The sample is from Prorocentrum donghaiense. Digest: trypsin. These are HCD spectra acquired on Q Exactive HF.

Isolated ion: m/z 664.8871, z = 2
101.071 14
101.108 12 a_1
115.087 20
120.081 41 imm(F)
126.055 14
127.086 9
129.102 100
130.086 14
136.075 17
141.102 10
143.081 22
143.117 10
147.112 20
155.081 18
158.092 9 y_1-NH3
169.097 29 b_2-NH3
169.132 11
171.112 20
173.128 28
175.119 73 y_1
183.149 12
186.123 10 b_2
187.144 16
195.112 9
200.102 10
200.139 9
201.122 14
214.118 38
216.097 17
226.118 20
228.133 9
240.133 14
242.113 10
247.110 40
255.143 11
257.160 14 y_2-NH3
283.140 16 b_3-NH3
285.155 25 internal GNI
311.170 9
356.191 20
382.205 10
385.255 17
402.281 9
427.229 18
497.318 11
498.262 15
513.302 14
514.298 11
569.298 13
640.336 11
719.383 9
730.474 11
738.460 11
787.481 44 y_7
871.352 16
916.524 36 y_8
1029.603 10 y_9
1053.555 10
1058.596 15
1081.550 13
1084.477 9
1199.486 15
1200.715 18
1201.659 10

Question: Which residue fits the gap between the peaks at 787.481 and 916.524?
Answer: The gap equals 129.043 and corresponds to glutamate (E), which has a residue mass of 129.043.

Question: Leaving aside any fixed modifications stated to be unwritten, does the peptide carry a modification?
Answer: No, none to report.

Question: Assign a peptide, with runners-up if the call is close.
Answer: KGNIEGPVFLVR - 99%

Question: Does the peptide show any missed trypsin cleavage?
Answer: Cleavage did not occur after K1; the total is 1.